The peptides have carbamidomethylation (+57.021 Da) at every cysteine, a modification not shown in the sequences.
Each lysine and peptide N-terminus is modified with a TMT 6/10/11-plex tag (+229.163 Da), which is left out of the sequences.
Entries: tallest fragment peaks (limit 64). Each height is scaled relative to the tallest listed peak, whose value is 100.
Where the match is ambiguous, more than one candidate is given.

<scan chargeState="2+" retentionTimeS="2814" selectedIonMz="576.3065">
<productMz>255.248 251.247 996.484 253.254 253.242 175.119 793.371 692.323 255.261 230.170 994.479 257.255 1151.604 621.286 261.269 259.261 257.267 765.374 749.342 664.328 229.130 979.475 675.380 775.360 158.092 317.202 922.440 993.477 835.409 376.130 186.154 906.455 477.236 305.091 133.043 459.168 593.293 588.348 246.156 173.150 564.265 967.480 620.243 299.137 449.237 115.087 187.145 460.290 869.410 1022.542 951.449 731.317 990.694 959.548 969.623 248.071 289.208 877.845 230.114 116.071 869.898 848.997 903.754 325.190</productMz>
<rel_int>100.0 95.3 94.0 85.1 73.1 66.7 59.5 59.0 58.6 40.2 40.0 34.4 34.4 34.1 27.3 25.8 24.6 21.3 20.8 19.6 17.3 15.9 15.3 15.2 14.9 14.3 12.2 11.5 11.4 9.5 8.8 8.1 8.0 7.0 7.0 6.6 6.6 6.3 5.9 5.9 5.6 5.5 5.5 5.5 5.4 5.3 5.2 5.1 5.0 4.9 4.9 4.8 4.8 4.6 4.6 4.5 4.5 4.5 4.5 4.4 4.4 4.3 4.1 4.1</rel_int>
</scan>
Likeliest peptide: SCSGATIAR (prob. 0.99)
Modifications: only the fixed ones; Cleavages seen: 8 of 8; Protein: Vitellogenin domain-containing protein (MGAL_10B068583, A0A8B6DJL7); Position in protein: 802-810; Species: Mytilus galloprovincialis
Ions assigned: C(cam) immonium 133.04, y1-NH3 158.09, y1 175.12, y2-NH3 229.13, int(GAT) 230.11, intact tag 230.17, y2 246.16, a1 289.21, int(CSG) 305.09, b1 317.20, int(CSGA) 376.13, a2 449.24, y4 460.29, b2 477.24, b3 564.27, y6 588.35, a4 593.29, b4 621.29, a5 664.33, y7 675.38, b5 692.32, a6 765.37, b6-H2O 775.36, b6 793.37, y8 835.41, b7 906.46, prec 1151.60

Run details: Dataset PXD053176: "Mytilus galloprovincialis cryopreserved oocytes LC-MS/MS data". The sample under study is from Mytilus galloprovincialis. The peptides come from proteins digested with trypsin. These spectra were measured on LTQ Orbitrap Elite.